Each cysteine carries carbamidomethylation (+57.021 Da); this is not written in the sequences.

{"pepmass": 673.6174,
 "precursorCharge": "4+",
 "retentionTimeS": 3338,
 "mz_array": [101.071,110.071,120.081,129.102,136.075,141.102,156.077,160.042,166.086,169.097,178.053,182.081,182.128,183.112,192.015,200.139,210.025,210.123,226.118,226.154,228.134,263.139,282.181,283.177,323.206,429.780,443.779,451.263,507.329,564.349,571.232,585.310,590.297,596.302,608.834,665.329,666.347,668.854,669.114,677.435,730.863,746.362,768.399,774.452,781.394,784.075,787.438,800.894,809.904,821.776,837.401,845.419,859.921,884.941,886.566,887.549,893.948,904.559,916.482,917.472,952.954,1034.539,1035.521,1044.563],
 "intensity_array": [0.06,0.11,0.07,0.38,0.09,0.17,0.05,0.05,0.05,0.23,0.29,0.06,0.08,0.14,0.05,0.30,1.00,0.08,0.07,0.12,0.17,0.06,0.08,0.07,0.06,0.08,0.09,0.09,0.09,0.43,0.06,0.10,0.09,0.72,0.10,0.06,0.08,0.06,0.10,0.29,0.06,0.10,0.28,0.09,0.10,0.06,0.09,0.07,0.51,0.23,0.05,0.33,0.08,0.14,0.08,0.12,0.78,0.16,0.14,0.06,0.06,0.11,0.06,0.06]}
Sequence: EVLGPKPALPAGTEDTAKEDAANRKL (fairly confident, 90%)
Modifications: none | Formula: C116H195N33O40 | Precursor mass error: +6.2 ppm | Matched intensity: 49% | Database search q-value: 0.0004 | Precursor neutral mass: 2690.440 Da | Order not fixed by the main ion series: E1-V2, G4-K6, P7-L9, T16-A17, D20-L26
Matched peaks:
141.102 internal PA-CO
169.097 internal PA
200.139 y3-NH3++
226.118 internal PAG
226.154 internal PK
282.181 internal PAL
283.177 internal GPK
323.206 internal PKP
507.329 internal PKPAL
571.232 internal PAGTED
596.302 y17+++
608.834 y11++
666.347 y12++
669.114 p-H2O++++
730.863 y13++
774.452 b8-H2O
781.394 y14++
784.075 y23+++
787.438 y7
800.894 y15-H2O++
809.904 y15++
821.776 y24+++
845.419 y16++
884.941 y17-H2O++
893.948 y17++
916.482 y8
1034.539 y20++
1044.563 y9

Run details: The sample is from Homo sapiens. Recorded for this sample: material: prefrontal cortex, sarkosyl-insoluble filament extract; clinical group: FTLD-TDP type C; extract: sarkosyl-insoluble, chymotrypsin digest; fraction: 3. The protein sample was treated with chymotrypsin for digestion. Mass spectrometer Q Exactive Plus, fragmentation HCD.